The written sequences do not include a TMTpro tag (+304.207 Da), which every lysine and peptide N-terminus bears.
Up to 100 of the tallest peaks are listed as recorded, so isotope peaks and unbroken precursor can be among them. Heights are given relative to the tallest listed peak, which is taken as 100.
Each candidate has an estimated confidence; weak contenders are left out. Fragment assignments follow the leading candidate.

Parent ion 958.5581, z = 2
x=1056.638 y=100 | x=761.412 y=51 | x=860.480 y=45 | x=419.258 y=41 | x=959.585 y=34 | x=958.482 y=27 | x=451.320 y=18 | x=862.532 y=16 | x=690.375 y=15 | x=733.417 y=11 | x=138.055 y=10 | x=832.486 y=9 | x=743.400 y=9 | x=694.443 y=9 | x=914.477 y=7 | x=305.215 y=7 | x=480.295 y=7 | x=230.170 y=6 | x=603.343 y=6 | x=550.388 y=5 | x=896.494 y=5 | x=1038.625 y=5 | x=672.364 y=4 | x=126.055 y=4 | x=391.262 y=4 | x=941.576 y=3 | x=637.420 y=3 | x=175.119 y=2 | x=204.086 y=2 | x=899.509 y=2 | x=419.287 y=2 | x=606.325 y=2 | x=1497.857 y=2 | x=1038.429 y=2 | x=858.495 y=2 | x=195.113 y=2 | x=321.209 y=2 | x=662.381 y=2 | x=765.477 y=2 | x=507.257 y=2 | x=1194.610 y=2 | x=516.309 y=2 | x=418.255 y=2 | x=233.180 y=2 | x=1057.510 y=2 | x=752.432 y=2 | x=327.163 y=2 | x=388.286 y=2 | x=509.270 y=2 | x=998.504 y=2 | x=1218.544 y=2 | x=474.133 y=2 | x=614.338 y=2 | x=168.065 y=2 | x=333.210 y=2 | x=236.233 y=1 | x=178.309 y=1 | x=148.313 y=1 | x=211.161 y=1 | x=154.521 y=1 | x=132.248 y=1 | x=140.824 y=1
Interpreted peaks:
* 195.113 = internal-PP
* 305.215 = tag ion
* 391.262 = a1
* 419.258 = b1
* 451.320 = y1
* 480.295 = y7++
* 507.257 = internal-PPPAGS
* 509.270 = internal-PPAGSV
* 516.309 = b2
* 550.388 = y2
* 603.343 = b3
* 637.420 = y3
* 662.381 = a4
* 672.364 = b4-H2O
* 690.375 = b4
* 694.443 = y4
* 733.417 = a5
* 743.400 = b5-H2O
* 761.412 = b5
* 765.477 = y5
* 832.486 = a6
* 860.480 = b6
* 862.532 = y6
* 941.576 = y7-H2O
* 1038.625 = y8-H2O
* 1056.638 = y8
* 1497.857 = y13
Peptide: NPSSAVPPPAGSVK
Match probability: 99%
Mods: only the fixed ones
Formula: C73[13C]14H144N18[15N]4O25
Error: -0.4 ppm
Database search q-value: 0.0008
From protein: LIM domain only 7 (Lmo7, A0AAQ4VMW3)
Measured neutral mass: 1915.102 Da
Order not shown by the fragments: none

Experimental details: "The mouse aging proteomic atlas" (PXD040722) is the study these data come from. Derived from Mus musculus. Sample details: strain: C57BL/6J; genotype: wild type; mixed in run: ages 6, 15, 24 and 30 months. Protease used: trypsin. Note that the instrument was Orbitrap Fusion Lumos.